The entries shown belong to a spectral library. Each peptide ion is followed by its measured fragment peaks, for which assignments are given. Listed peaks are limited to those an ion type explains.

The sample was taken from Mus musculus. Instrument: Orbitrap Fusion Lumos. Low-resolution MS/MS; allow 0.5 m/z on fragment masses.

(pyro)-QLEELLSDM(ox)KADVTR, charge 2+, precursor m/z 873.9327
175.05   50% <y(1)>
197.10   43% <a(2)>
225.14   50% <b(2)>
354.13   100% <b(3)>
375.18   51% <y(3)>
465.11   42% <b(4)-H2O>
561.21   63% <y(5)>
689.20   53% <y(6)>
709.44   45% <b(6)>
1038.39   50% <y(9)>
1151.65   40% <y(10)>
Conf.: 0.99

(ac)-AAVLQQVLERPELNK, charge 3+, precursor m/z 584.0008
129.09   35% <y(1)-H2O>
131.11   31% <y(2)++>
147.07   36% <y(1)>
185.05   100% <b(2)>
256.09   44% <a(3)>
261.13   40% <y(2)>
284.11   71% <b(3)>
356.21   40% <y(3)-H2O>
549.41   26% <y(9)++>
613.38   32% <y(10)++>
677.53   46% <y(11)++>
734.00   71% <y(12)++>
885.42   24% <y(7)>
998.52   55% <y(8)>
1097.67   46% <y(9)>
1098.60   24% <y(9) isotope>
1208.62   27% <y(10)-NH3>
1225.76   50% <y(10)>
1226.64   25% <y(10) isotope>
Conf.: 0.99